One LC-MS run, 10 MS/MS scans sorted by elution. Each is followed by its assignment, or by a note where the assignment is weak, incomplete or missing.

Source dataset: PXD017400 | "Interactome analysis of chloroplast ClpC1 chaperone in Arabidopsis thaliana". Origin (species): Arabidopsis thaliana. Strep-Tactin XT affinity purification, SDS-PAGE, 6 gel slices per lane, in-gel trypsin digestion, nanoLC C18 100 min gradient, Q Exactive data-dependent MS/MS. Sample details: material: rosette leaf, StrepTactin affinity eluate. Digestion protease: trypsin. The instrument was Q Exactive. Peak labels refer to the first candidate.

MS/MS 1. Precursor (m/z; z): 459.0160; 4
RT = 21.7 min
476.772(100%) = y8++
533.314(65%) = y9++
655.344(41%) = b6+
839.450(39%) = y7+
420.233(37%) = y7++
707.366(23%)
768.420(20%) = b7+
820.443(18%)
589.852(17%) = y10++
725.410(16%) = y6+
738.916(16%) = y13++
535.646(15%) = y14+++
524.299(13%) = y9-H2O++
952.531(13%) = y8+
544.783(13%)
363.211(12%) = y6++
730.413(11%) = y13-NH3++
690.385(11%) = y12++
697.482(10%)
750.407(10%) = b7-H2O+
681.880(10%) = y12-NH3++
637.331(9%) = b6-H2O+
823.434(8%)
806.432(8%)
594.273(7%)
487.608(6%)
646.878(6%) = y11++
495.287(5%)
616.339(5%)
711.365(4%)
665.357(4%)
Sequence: DLKPSNLLINHRGEVK - secure, 99%
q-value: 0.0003 | Neutral mass: 1832.035 Da

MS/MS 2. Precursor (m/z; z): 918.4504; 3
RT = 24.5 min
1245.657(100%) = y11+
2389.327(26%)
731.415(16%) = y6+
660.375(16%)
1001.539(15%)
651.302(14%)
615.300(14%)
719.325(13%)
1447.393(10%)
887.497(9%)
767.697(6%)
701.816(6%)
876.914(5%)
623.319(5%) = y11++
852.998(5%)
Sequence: YC(+57.02)GQLQM(+15.99)IQEQISNLEAQITDVR - uncertain, 55%
Neutral mass: 2752.329 Da

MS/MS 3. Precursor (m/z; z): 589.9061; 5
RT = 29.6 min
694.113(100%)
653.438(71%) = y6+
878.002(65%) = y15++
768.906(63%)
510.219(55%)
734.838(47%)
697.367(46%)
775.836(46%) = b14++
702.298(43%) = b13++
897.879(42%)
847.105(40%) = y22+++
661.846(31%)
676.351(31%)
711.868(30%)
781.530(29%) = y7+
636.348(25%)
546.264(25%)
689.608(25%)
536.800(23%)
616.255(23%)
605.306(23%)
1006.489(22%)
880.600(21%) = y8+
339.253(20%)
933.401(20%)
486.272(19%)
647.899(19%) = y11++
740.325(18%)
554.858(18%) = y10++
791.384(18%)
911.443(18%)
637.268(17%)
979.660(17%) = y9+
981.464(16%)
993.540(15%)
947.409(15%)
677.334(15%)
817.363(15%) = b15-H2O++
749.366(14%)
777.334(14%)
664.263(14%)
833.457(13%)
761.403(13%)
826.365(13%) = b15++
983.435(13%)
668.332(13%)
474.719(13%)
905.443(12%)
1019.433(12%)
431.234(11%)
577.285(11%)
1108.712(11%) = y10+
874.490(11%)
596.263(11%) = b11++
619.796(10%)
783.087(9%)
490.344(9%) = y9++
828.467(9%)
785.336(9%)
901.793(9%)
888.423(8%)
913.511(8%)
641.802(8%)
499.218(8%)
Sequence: TAAYGHFGRDDPDFTWEVVKPLKPKA - probable, 90%
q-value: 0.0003 | Protein match: S-adenosylmethionine synthase 3 (METK3, Q9SJL8) | Protein positions: 365-390 | Neutral mass: 2944.494 Da

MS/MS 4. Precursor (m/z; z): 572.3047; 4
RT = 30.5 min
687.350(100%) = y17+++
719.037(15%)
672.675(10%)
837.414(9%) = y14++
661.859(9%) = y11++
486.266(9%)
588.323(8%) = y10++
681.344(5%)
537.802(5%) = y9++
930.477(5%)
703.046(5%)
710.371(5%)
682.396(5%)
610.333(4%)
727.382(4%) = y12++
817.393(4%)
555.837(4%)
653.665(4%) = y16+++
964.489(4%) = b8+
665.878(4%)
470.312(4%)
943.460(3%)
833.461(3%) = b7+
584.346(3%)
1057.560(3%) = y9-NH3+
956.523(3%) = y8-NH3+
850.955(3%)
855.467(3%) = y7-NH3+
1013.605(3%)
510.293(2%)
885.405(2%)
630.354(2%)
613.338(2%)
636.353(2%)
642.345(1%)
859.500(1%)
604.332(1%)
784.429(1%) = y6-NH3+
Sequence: ILTERGYMFTTTAEREIVR - probable, 90%
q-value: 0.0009 | Neutral mass: 2285.190 Da

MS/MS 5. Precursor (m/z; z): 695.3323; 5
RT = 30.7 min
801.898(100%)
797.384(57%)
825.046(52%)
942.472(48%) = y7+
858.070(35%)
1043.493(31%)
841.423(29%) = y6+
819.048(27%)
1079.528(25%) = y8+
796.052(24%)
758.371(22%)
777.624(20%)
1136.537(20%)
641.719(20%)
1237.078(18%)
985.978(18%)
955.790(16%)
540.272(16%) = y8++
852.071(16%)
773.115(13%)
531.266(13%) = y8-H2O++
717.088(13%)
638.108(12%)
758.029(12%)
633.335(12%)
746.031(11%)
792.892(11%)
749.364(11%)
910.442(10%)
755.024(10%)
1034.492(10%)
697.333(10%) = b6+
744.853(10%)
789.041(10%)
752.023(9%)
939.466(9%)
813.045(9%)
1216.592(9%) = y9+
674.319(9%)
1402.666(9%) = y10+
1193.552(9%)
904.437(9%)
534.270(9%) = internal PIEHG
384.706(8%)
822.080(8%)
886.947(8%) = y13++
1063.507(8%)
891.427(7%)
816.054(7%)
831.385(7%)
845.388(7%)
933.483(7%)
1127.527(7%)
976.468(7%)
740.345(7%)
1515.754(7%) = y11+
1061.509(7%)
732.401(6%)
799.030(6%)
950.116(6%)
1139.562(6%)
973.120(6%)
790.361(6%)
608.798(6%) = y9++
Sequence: YPIEHGIVNNWDDM(+15.99)EKIWHHTFYNELR - probable, 90%
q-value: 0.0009 | Neutral mass: 3471.625 Da

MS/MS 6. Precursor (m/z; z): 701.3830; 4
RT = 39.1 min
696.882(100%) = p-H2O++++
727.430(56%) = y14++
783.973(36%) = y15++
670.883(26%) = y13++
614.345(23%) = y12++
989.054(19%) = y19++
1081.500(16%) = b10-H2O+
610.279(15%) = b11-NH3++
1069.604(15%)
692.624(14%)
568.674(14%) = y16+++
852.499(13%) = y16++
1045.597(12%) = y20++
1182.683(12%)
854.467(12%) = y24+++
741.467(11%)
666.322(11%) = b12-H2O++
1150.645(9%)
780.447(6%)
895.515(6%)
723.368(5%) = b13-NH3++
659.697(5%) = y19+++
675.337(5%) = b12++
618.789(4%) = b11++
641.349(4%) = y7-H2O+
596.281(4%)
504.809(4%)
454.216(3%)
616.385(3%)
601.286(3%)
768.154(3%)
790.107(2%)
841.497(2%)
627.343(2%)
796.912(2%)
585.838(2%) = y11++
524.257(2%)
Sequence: QLGHNYIGSEHLLLGLLREGEGVAAR - probable, 90%
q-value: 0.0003 | Neutral mass: 2801.503 Da

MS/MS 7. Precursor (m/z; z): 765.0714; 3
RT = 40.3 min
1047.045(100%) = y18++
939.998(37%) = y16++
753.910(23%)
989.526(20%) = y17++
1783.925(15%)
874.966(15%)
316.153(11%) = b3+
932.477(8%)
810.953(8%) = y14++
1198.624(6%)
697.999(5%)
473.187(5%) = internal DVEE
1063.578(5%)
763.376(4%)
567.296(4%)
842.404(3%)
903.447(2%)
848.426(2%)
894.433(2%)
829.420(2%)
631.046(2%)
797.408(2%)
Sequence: TVDVEELSVEERNLLSVAYK - uncertain, 60%
Neutral mass: 2292.192 Da

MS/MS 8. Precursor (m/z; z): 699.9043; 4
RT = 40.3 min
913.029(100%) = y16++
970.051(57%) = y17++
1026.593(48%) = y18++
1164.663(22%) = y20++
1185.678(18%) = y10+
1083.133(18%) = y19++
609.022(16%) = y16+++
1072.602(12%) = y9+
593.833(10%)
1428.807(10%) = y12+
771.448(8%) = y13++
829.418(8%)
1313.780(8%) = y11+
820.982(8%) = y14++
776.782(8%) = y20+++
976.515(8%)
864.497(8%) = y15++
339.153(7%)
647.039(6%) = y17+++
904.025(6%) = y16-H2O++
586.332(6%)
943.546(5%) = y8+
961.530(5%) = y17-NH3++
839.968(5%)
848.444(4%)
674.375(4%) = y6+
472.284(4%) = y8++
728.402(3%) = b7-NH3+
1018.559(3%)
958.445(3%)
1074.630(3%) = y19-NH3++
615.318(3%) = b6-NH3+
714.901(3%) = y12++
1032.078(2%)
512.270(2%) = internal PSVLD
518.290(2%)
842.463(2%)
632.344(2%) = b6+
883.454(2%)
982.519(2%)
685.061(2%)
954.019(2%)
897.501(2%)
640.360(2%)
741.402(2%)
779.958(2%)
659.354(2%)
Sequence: INAGIYLLNPSVLDKIELRPTSIEK - secure, 99%
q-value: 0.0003 | Protein match: Mannose-1-phosphate guanylyltransferase 1 (CYT1, O22287) | Protein positions: 172-196 | Neutral mass: 2795.588 Da

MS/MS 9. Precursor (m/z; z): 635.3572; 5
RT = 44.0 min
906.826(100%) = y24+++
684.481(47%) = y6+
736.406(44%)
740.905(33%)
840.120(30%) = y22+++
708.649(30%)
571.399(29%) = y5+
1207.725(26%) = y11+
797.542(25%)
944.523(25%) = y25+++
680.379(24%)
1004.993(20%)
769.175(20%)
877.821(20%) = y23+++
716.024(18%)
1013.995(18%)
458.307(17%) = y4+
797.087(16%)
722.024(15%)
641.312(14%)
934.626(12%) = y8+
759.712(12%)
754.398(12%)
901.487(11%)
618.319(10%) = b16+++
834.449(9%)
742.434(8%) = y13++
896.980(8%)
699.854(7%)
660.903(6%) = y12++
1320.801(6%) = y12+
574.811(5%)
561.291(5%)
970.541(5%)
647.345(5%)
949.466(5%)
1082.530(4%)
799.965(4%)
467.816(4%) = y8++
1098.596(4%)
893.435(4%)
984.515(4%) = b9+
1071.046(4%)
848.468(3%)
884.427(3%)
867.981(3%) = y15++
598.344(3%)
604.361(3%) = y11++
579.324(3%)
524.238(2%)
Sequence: VLELSLEEARQLGHNYIGSEHLLLGLLR - probable, 90%
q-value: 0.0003 | Neutral mass: 3171.750 Da

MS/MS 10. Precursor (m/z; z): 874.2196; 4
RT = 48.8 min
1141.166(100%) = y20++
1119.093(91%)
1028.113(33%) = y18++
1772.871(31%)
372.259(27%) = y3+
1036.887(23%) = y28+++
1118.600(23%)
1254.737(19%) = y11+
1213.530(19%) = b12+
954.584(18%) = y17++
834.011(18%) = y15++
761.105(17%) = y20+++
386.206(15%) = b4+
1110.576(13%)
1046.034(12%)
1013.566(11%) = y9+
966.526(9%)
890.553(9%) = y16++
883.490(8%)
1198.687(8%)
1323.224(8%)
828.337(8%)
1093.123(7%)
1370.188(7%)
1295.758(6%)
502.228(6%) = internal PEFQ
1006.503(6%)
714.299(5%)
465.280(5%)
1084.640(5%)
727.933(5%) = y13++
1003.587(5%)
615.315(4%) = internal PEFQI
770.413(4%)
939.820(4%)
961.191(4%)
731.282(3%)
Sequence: TGQVPDPTSTDNPEFQIVLSIIKEGLQVDPKK - probable, 90%
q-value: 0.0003 | Neutral mass: 3492.849 Da